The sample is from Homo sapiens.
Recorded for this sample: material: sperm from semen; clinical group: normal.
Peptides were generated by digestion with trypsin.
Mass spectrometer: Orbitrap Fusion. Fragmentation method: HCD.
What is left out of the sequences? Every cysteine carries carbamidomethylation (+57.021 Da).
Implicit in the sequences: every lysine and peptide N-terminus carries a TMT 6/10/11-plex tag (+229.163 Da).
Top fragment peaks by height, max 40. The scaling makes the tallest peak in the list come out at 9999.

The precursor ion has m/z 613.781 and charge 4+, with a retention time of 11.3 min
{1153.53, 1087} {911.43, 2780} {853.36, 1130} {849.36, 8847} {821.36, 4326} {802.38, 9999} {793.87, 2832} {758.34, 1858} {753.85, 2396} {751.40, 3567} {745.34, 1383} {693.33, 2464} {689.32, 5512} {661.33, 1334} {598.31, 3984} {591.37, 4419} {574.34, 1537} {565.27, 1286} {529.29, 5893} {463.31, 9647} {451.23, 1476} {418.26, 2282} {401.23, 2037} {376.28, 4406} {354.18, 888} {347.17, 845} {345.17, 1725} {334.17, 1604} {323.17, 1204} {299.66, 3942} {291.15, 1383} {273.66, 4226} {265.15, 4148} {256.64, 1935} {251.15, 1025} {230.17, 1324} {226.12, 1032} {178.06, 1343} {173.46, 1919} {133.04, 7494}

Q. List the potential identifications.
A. GNQCCPPQQNQCCQSK
Estimated confidence: firm, 99%

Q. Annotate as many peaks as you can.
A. 133.04 imm C(cam); 226.12 internal PQ; 230.17 intact tag; 323.17 internal PPQ; 354.18 internal PQQ; 376.28 y1; 401.23 b2; 451.23 internal PPQQ; 463.31 y2; 529.29 b3; 565.27 internal PPQQN; 574.34 y3-17; 591.37 y3; 661.33 a4; 689.32 b4; 693.33 internal PPQQNQ; 745.34 y10-17^2+; 751.40 y4; 753.85 y10^2+; 793.87 y11-17^2+; 802.38 y11^2+; 821.36 a5; 849.36 b5; 911.43 y5; 1153.53 y7

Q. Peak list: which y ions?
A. y1, y2, y3, y4, y5, y7, y10 and y11.